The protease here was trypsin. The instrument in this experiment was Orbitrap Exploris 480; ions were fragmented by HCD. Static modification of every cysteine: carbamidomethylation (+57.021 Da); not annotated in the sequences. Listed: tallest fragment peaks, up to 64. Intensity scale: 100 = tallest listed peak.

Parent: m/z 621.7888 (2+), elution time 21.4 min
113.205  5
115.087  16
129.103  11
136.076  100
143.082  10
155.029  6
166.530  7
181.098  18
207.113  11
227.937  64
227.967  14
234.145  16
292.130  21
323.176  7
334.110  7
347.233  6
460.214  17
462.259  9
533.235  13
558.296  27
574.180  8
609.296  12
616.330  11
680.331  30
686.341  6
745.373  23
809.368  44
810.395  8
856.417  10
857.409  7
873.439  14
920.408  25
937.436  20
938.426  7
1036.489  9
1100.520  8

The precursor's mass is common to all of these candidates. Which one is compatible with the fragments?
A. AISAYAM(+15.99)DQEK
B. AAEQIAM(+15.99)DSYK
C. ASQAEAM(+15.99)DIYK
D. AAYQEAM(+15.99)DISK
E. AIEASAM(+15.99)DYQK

D fits best. Matched b and y fragment ions: 0 for A, 1 for B, 0 for C, 8 for D and 0 for E.

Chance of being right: 99%
Peak assignments:
mz,ion
136.076,Y immonium
809.368,y7
680.331,y6
920.408,y8-NH3
745.373,y7-CH4SO
292.130,int. YQ
937.436,y8
460.214,y8-H2O(2+)
115.087,a2
234.145,y2
873.439,y8-CH4SO
609.296,y5
616.330,y6-CH4SO
129.103,y1-H2O
143.082,b2
462.259,y4
334.110,int. AM(+15.99)D
347.233,y3